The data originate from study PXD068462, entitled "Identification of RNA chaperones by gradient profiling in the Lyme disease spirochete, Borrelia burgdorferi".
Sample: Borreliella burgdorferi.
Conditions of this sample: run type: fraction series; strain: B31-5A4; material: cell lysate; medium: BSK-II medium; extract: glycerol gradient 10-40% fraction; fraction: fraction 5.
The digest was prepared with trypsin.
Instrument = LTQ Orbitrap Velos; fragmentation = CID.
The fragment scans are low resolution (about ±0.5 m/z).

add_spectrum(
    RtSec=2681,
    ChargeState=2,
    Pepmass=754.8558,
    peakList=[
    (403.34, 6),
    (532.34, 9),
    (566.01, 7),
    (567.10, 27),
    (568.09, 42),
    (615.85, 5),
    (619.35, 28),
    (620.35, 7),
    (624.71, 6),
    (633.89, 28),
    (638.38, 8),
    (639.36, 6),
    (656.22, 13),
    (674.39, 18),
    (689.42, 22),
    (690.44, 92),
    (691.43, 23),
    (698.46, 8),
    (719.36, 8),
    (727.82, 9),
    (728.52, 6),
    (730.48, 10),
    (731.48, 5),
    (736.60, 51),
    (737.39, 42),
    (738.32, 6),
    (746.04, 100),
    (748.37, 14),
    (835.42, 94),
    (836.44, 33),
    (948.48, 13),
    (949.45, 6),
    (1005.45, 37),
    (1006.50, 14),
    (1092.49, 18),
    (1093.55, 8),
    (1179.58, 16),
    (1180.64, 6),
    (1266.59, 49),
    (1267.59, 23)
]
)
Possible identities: {"IESSSGLSESEIDR": 0.99}
Molecular formula: C60H101N17O28 | Precursor error: -2.1 ppm | Matched intensity: 60% | Backbone bonds with an ion: 11 of 13 | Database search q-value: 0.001 | From protein: Chaperone protein DnaK (dnaK, P0C922) | Taxon: Borreliella burgdorferi
Assigned peaks:
y_3 403.34
y_4 532.34
y_5 619.35
y_6 748.37
y_7 835.42
y_8 948.48
y_9 1005.45
y_10 1092.49
y_11 1179.58
y_12 1266.59
y_12^2 633.89
y_13^2 698.46
b_7 674.39
y_12-H2O^2 624.71
y_13-H2O^2 689.42
p-H2O^2 746.04
y_5 M+1 620.35
y_7 M+1 836.44
y_9 M+1 1006.50
y_10 M+1 1093.55
y_11 M+1 1180.64
y_12 M+1 1267.59